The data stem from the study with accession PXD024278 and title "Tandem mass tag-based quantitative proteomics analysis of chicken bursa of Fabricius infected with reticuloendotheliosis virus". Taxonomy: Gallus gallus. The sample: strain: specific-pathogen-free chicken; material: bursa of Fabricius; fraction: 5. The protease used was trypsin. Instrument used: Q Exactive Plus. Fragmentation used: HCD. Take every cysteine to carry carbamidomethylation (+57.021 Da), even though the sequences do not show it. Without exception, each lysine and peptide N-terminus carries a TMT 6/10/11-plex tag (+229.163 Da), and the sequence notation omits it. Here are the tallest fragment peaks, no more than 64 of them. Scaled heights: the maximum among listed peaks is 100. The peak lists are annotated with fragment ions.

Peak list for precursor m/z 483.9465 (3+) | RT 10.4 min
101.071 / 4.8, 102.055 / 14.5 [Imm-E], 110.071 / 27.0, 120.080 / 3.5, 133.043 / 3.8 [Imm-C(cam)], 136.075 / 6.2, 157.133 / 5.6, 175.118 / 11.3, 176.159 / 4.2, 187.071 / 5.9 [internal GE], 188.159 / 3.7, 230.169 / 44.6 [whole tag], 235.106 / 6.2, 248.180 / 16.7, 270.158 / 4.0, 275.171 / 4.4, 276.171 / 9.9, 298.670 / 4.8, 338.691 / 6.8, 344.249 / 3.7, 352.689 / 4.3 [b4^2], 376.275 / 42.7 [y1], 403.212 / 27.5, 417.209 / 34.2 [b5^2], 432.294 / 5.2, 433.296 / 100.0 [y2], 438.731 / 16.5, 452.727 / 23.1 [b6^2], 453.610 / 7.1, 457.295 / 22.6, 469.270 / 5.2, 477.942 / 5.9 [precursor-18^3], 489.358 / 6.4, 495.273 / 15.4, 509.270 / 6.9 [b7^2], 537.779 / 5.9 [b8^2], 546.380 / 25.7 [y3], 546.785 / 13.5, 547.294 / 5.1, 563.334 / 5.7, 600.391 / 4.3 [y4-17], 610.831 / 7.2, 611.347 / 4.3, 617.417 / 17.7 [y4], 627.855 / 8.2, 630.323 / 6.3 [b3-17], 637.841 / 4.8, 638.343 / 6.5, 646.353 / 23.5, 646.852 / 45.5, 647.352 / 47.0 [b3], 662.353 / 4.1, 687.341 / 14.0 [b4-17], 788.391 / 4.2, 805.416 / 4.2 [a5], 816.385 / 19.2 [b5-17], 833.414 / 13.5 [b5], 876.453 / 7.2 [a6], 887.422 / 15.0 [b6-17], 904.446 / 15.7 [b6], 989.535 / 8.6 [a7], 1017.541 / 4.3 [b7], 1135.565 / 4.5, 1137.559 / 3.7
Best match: RTCGEAIGK (confidence 0.99)
Modified residues: only the fixed ones | Calculated mass: 1448.8175 Da | Precursor error: +0.1 ppm | Share of listed intensity explained: 57% | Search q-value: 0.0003 | Protein match: Zinc finger protein 281 (LOC107053919, A0A8V0YGZ0) | Protein positions: 343-351 | Species: Gallus gallus